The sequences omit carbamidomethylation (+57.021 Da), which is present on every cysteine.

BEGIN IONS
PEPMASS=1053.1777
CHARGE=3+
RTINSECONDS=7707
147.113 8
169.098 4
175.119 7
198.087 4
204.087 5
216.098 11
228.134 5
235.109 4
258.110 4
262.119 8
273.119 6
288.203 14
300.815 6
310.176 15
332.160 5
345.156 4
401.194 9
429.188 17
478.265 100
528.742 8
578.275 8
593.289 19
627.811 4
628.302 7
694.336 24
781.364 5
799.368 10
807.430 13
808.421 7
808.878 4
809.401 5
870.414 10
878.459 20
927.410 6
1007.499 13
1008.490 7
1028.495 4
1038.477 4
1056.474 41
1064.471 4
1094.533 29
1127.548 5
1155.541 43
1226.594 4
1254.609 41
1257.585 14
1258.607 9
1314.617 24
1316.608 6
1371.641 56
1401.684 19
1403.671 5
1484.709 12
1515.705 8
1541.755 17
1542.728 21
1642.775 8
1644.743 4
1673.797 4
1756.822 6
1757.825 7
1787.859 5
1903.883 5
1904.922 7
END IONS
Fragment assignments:
147.11 y1
169.10 internal PA
198.09 internal NT-H2O
216.10 internal NT
228.13 internal VAG
235.11 b2
258.11 internal AGE
262.12 internal FN
273.12 internal NTG
310.18 y2
332.16 internal PAY
401.19 a4
429.19 b4
478.27 y4
528.74 b11++
578.28 b12++
593.29 y5
627.81 b13++
694.34 y6
781.36 b8-H2O
799.37 b8
807.43 y7
808.88 b16++
870.41 b9
878.46 y8
1007.50 y9
1038.48 b11-H2O
1056.47 b11
1094.53 y10
1127.55 a12
1155.54 b12
1254.61 b13
1257.59 y11
1314.62 y12
1371.64 y13
1401.68 b14
1484.71 y14
1515.71 b15
1541.76 y15
1642.78 y16
1673.80 b17
1756.82 y17
1757.83 y17 M+1
1903.88 y18
Call: SFGHPSSVAGEVVFNTGLGGYSEALTDPAYK
Reliability: near certain, 99%
Other possibilities: none
Modifications: none
Molecular formula: C142H209N35O47
Monoisotopic mass: 3156.5040 Da
Intensity explained: 83%
Bond coverage: 23 of 30
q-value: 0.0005
Protein: Carbamoyl-phosphate synthase [ammonia], mitochondrial (Cps1, P07756)
Position in protein: 60-90
Organism: Rattus norvegicus
Neutral mass: 3156.511 Da
Cleavage: one end was not made by the enzyme

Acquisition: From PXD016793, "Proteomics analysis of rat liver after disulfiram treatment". The sample originates from Rattus norvegicus. Recorded for this sample: strain: Sprague-Dawley; material: liver; treatment: disulfiram; dose: 100 mg/kg body weight; medium: standard diet; time: 12 weeks. The digest was prepared with trypsin. Run on Q Exactive, fragmented with HCD.